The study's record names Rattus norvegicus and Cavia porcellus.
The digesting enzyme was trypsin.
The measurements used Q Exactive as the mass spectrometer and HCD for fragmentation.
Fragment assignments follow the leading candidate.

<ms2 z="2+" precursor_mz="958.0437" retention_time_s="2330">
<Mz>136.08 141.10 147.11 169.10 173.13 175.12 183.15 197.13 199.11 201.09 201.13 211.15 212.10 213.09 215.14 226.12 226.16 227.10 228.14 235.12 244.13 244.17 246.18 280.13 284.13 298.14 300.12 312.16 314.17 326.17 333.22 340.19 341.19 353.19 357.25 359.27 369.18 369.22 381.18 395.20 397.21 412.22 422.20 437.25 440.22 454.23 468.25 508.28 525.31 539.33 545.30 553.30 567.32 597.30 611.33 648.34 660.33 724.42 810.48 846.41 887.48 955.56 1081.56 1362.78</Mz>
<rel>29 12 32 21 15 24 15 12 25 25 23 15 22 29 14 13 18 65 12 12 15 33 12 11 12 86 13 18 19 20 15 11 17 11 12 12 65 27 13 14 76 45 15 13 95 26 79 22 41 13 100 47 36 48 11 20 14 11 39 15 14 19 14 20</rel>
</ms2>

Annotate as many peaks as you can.
  147.11 y1 +K
  244.17 y2 +P
  357.25 y3 +L
  810.48 y7
  1362.78 y12
  169.10 b2 +AP
  298.14 b3 +E
  369.18 b4 +A
  440.22 b5 +A
  553.30 b6 +I
  226.16 y2-H2O
  280.13 b3-H2O
  422.20 b5-H2O
  141.10 a2
  341.19 a4
  412.22 a5
  525.31 a6
  312.16 int(PDV)
  326.17 int(IPD)
  340.19 int(LPE)
  397.21 int(AIPD)
  468.25 int(QLPE)
  567.32 int(PEVQL)

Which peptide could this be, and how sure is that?
  APEAAIPDVQLPEVQLPK	0.99
Likely co-fragmented peptide: ISVGSDADLVIWDPDSVK, 2+, precursor 958.50. Ions: b2 201.13, y2 246.18, y3 333.22, y5 545.30, y6 660.33, y7 846.41